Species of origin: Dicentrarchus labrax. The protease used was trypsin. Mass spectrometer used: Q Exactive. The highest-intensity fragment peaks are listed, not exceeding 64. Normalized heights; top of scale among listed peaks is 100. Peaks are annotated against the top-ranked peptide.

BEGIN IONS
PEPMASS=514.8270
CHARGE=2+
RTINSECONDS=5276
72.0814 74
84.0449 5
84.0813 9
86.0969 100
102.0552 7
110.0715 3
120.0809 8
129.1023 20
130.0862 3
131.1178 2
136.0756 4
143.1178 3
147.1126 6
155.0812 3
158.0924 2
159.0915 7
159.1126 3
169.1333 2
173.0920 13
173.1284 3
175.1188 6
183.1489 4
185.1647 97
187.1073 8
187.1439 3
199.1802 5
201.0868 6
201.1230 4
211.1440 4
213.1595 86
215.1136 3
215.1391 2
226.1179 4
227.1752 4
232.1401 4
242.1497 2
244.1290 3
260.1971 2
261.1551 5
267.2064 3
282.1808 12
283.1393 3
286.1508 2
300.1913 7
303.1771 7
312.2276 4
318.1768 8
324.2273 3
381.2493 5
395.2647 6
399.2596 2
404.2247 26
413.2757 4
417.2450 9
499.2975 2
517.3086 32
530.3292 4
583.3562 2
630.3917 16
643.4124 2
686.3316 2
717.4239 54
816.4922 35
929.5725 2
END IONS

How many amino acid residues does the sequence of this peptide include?
Peptide length = 10 residues.

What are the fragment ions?
y1 +R = 175.1188, y2 +G = 232.1401, y3 +A = 303.1771, y4 +T = 404.2247, y5 +L = 517.3086, y6 +L = 630.3917, y7 +S = 717.4239, y8 +V = 816.4922, y9 +L = 929.5725, b2 +VL = 213.1595, b3 +V = 312.2276, b4 +S = 399.2596, y1-NH3 = 158.0924, y2-NH3 = 215.1136, y3-NH3 = 286.1508, y5-H2O = 499.2975, b4-H2O = 381.2493, a2 = 185.1647, int(TA-H2O) = 155.0812, int(VS-CO) = 159.1126, int(TA) = 173.0920, int(SL-CO) = 173.1284, int(VS) = 187.1073, int(LT-CO) = 187.1439, int(LL-CO) = 199.1802, int(SL) = 201.1230, int(LT) = 215.1391, int(LL) = 227.1752, int(LVS-H2O) = 282.1808, int(LVS) = 300.1913, int(LVSL) = 413.2757, immonium V = 72.0814, immonium L/I = 86.0969

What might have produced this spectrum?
{"VLVSLLTAGR": "very strong"}

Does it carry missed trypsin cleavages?
No missed cleavages.